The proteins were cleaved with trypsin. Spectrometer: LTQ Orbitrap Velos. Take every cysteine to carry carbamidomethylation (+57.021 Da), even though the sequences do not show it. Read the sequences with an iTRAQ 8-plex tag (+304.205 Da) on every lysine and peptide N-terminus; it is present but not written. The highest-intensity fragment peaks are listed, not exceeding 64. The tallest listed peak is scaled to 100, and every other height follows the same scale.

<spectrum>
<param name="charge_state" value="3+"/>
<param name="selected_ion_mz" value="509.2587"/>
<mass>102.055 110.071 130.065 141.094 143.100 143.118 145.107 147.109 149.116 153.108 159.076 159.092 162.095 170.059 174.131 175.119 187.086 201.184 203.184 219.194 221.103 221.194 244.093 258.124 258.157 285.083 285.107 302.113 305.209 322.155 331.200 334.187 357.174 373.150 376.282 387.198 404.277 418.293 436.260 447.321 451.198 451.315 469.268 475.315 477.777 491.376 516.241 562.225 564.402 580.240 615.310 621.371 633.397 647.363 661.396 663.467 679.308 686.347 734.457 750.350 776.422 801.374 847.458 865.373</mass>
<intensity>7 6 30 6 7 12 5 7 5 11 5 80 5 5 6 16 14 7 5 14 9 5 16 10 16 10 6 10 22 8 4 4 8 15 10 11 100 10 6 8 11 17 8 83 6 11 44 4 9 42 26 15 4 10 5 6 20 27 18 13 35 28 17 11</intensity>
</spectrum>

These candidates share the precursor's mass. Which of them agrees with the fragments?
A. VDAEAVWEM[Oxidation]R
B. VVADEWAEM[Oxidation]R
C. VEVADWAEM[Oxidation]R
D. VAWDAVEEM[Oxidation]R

VAWDAVEEM[Oxidation]R, labeled D.

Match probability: 0.99
Fragment assignments:
| m/z | ion |
|---|---|
| 102.055 | imm E |
| 159.092 | imm W |
| 175.119 | y1 |
| 258.124 | internal AW |
| 258.157 | y2-CH4SO |
| 302.113 | internal WD |
| 322.155 | y2 |
| 373.150 | internal AWD |
| 376.282 | a1 |
| 387.198 | y3-CH4SO |
| 404.277 | b1 |
| 447.321 | a2 |
| 451.198 | y3 |
| 475.315 | b2 |
| 516.241 | y4-CH4SO |
| 562.225 | y4-H2O |
| 580.240 | y4 |
| 615.310 | y5-CH4SO |
| 633.397 | a3 |
| 661.396 | b3 |
| 679.308 | y5 |
| 686.347 | y6-CH4SO |
| 750.350 | y6 |
| 776.422 | b4 |
| 801.374 | y7-CH4SO |
| 847.458 | b5 |
| 865.373 | y7 |